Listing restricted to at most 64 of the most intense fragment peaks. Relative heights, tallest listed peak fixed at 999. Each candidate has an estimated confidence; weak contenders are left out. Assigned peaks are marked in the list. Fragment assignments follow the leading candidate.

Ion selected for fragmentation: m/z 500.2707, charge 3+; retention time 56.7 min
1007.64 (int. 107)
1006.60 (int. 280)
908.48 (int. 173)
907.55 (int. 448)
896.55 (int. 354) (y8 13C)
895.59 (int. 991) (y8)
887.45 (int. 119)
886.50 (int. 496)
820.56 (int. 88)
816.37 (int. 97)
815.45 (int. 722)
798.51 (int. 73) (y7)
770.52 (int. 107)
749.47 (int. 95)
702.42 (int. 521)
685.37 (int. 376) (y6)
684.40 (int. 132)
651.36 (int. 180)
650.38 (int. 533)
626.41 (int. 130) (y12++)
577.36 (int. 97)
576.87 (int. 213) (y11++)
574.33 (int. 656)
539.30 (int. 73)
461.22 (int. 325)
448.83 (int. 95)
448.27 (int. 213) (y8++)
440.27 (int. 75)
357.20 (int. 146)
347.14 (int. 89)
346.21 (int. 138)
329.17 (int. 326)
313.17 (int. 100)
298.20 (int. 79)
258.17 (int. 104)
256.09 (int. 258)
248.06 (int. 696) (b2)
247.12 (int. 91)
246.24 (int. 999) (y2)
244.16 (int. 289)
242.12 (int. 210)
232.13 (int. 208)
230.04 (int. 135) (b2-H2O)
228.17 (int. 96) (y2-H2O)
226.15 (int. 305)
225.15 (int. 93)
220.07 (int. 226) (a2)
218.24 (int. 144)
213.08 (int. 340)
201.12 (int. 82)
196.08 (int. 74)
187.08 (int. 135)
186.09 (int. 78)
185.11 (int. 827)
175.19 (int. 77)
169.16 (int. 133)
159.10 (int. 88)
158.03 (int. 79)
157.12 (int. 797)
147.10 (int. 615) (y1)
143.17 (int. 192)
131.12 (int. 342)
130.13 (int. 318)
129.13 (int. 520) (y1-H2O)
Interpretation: SC(cam)VSGIPIRPADVK
Confidence in the match: very high
Mods: carbamidomethylation on C2 | Elemental formula: C64H111N19O20S | Theoretical neutral mass: 1497.7973 Da | Matched intensity: 33% | Bonds covered: 7 of 13 | Order taken from the database: S1-C2, S4-I6, R9-D12

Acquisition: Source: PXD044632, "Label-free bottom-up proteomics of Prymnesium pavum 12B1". The biological material was derived from Prymnesium parvum. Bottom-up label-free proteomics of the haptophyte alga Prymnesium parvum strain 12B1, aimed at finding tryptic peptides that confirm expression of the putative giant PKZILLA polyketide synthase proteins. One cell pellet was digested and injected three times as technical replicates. Sample details: strain: 12B1; material: lyophilized cell pellet; extract: tryptic peptides (urea/SDS lysate). Proteolysis was carried out with trypsin. The fragmentation method was HCD, and the measurements were made on Orbitrap Fusion. Fragment m/z values are accurate only to about 0.5.